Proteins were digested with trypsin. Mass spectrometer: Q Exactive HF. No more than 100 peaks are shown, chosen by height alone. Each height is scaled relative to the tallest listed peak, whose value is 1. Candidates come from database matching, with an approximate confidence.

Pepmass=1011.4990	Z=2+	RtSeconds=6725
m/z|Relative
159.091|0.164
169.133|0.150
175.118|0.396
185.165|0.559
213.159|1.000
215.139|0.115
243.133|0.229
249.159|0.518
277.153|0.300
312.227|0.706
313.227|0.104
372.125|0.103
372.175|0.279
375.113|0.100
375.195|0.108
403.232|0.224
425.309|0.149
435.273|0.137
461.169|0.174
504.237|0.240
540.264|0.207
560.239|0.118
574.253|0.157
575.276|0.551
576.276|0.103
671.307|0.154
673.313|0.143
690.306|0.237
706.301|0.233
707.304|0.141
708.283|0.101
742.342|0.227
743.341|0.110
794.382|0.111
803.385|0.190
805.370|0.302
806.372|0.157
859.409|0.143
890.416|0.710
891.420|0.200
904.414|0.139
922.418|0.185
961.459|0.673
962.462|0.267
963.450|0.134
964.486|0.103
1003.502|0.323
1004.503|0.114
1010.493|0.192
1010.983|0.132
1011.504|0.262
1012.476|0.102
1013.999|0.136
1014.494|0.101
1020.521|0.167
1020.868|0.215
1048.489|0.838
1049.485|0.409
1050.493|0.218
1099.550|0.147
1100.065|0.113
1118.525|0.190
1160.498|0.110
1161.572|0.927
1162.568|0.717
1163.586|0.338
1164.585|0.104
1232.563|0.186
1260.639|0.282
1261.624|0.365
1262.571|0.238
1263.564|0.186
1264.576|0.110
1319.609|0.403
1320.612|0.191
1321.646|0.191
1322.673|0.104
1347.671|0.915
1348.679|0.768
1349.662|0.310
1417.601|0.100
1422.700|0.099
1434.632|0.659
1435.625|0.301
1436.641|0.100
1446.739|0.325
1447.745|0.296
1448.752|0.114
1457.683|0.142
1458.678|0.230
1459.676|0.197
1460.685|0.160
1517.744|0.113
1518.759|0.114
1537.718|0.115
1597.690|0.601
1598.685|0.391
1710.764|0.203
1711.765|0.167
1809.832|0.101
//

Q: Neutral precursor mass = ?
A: From (m/z − 1.00728) × 2 we get 2020.983 Da.

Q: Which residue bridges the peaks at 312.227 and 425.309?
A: Gap of 113.082 observed, consistent with residue mass 113.084 for leucine or isoleucine (L/I).

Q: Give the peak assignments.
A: 175.118 [y1] | 185.165 [a2] | 213.159 [b2] | 312.227 [b3] | 313.227 [b3 iso1] | 403.232 [y3] | 425.309 [b4] | 575.276 [y5] | 576.276 [y5 iso1] | 690.306 [y6] | 803.385 [y7] | 890.416 [y8] | 891.420 [y8 iso1] | 1003.502 [y9] | 1004.503 [y9 iso1] | 1011.504 [precursor(2+)] | 1118.525 [y10] | 1232.563 [y11] | 1319.609 [y12] | 1320.612 [y12 iso1] | 1417.601 [y13-17] | 1434.632 [y13] | 1435.625 [y13 iso1] | 1597.690 [y14] | 1598.685 [y14 iso1] | 1710.764 [y15] | 1711.765 [y15 iso1] | 1809.832 [y16]

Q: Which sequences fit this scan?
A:
* LVVLYDSNDISLDGDLDR (90%)

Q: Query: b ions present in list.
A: b2, b3 and b4.

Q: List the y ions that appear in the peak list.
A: y1, y3, y5, y6, y7, y8, y9, y10, y11, y12, y13, y14, y15 and y16.